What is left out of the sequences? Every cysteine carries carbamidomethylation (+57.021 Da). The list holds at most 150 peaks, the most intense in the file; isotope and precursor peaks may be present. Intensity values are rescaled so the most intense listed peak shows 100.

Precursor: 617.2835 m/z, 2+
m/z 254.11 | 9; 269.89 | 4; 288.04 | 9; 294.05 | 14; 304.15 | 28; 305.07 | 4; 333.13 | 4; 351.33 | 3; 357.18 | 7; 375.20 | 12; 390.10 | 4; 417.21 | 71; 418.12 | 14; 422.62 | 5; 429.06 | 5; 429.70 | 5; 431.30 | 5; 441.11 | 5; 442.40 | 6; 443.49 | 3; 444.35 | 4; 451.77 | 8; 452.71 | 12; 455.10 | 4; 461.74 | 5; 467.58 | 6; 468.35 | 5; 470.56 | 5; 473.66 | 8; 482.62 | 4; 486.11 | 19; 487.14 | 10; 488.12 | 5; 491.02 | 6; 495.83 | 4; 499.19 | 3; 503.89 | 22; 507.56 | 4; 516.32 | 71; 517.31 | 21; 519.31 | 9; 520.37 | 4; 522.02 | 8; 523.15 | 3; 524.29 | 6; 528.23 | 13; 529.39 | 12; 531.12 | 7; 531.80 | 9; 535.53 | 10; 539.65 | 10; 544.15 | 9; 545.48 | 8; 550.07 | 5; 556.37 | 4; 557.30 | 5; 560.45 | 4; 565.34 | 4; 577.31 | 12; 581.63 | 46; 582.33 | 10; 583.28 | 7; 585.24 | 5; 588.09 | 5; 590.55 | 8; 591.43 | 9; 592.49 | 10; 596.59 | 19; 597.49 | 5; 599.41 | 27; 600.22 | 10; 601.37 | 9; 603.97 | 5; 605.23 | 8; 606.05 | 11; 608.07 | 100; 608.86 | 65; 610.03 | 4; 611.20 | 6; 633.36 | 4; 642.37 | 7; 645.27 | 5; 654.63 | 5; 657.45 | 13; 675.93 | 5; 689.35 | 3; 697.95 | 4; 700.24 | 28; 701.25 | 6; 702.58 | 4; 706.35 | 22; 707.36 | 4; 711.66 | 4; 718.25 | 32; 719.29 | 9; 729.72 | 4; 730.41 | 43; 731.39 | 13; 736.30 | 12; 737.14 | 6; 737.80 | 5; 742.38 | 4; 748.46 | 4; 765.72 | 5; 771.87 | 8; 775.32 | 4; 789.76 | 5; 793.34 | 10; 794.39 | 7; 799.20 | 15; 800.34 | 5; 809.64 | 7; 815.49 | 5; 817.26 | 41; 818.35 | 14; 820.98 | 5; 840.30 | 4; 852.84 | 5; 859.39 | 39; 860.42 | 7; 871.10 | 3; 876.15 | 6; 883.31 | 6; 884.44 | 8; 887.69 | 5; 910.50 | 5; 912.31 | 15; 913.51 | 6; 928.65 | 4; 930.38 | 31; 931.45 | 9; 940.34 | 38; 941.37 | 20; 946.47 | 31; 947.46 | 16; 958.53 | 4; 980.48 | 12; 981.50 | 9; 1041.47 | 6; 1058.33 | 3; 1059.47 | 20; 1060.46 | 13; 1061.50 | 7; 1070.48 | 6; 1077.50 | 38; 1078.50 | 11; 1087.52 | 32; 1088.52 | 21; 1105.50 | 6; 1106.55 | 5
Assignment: DGDSEDVVLER (99%)
Mods: none
Elemental formula: C49H80N14O23
Intensity explained: 42%
From protein: N-acyl-aliphatic-L-amino acid amidohydrolase (KP509_15G005100, A0A8T2T0R0)
Residues whose order the peaks leave open: D1-D3, D6-V7
Fragment matches:
- parent-H2O²⁺, 608.07
- y3, 417.21
- y4, 516.32
- y6, 730.41
- b8, 817.26
- y7, 859.39
- b7, 718.25
- b9, 930.38
- y8, 946.47
- b7-H2O, 700.24
- y2, 304.15
- y4 isotope, 517.31
- b10, 1059.47
- b5-H2O, 486.11
- y8 isotope, 947.46
- b8-H2O, 799.20
- b9-H2O, 912.31
- b8 isotope, 818.35
- y3 isotope, 418.12
- b10 isotope, 1060.46
- y6 isotope, 731.39
- b4, 375.20
- b7 isotope, 719.29
- b9 isotope, 931.45
- b3, 288.04
- y7 isotope, 860.42
- b10-H2O, 1041.47
- b7-H2O isotope, 701.25
- b9-H2O isotope, 913.51
- b8-H2O isotope, 800.34

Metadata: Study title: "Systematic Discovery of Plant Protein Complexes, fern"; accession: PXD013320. The sample was obtained from Ceratopteris richardii. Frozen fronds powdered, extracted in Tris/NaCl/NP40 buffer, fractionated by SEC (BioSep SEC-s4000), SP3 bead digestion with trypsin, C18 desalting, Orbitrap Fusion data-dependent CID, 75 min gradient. Digestion was done with trypsin. The measurements were made on Orbitrap Fusion. The fragment scans are low resolution (about ±0.5 m/z).